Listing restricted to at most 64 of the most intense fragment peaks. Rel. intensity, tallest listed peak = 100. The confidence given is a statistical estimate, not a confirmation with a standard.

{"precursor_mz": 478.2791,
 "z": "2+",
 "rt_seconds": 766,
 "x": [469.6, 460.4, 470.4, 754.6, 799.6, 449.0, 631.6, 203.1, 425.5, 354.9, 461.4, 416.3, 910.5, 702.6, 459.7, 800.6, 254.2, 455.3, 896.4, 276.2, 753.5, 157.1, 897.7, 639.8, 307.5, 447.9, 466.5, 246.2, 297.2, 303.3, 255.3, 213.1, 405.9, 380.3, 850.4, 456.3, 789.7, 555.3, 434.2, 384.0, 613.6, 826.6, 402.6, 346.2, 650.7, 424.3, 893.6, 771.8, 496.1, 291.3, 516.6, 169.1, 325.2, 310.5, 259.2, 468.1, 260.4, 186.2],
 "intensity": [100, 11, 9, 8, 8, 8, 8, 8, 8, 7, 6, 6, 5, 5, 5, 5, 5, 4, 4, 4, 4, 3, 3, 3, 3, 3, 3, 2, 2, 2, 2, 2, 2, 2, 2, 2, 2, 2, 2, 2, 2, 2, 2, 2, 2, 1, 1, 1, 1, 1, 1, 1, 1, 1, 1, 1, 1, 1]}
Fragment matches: 203.1: y1 | 254.2: b2 | 297.2: a3 | 416.3: y3 | 469.6: precursor-H2O^2 | 631.6: y5 | 702.6: y6 | 753.5: b7 | 799.6: y7 | 800.6: y7 13C
Rank 1: RPAQSVNR(+28.03) - 90%
Modifications: dimethylation on R8; Monoisotopic mass: 954.5359 Da; Precursor error: +8.1 ppm; Intensity explained: 51%; From protein: THO complex subunit 4 (ALYREF, Q86V81); Precursor neutral mass: 954.544 Da

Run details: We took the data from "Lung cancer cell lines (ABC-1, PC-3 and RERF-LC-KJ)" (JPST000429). The sample was prepared from Homo sapiens. The protease used was trypsin. The instrument was LTQ Orbitrap, and the fragmentation method was CID. MS2 resolution: low (0.5 m/z tolerance).